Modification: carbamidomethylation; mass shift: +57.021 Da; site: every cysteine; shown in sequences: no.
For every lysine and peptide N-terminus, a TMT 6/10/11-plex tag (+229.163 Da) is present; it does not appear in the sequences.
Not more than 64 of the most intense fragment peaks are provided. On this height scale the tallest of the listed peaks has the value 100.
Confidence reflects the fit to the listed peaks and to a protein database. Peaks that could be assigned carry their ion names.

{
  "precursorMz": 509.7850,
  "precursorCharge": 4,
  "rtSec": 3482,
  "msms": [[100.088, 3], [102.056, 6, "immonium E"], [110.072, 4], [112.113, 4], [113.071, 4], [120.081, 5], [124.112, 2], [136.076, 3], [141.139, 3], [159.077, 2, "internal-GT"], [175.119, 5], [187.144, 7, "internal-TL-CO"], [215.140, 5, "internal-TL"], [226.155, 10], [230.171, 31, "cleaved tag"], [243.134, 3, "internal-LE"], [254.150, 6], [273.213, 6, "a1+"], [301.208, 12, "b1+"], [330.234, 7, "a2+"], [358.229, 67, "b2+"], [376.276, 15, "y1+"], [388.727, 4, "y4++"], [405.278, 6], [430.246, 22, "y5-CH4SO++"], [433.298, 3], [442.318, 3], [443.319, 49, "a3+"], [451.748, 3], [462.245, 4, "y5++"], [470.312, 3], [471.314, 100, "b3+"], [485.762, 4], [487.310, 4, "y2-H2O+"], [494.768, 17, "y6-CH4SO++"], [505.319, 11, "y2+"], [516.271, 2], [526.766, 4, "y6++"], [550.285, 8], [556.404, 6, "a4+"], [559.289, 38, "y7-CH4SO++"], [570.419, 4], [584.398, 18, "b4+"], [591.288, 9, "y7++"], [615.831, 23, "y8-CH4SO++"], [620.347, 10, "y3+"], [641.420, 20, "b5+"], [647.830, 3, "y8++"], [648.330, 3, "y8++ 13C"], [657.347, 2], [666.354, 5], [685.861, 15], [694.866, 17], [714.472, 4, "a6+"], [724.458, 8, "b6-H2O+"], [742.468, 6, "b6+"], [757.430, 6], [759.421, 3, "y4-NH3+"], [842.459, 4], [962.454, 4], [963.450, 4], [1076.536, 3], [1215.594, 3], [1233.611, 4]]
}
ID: AGLLGTLEEM[+15.9949]RDEK
Probability correct: 99%
Competing matches: none close
Intensity explained: 78%
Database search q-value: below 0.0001
Species: Mus musculus
Residues the ladder does not order: none

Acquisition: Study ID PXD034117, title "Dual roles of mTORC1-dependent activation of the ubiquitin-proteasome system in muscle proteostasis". Species of origin: Mus musculus. Experimental condition: material: skeletal muscle. Cleaved with trypsin. MS instrument: Q Exactive HF.